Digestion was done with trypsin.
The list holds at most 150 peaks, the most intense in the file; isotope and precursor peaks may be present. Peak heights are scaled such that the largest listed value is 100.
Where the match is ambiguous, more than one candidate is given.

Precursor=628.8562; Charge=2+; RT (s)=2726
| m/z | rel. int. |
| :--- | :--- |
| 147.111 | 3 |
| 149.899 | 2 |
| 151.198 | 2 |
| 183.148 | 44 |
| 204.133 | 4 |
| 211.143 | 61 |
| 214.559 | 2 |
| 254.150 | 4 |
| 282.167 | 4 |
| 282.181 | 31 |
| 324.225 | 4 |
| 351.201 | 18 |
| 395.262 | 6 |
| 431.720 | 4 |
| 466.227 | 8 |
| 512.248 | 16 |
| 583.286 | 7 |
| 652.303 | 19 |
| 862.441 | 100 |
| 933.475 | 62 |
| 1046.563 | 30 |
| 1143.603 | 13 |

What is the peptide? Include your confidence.
- IPIAPINFSER (firm, 98%)

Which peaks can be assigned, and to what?
a2 183.15 | b2 211.14 | internal PIA 282.18 | b3 324.23 | b4 395.26 | y7 2+ 431.72 | y5 652.30 | y7 862.44 | y8 933.48 | y9 1046.56 | y10 1143.60

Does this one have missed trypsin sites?
None were missed.

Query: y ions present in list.
y5, y7, y8, y9 and y10.

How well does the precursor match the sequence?
That is an error of +4.3 ppm, since the calculated m/z is 628.8535.

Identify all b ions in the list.
b2, b3 and b4.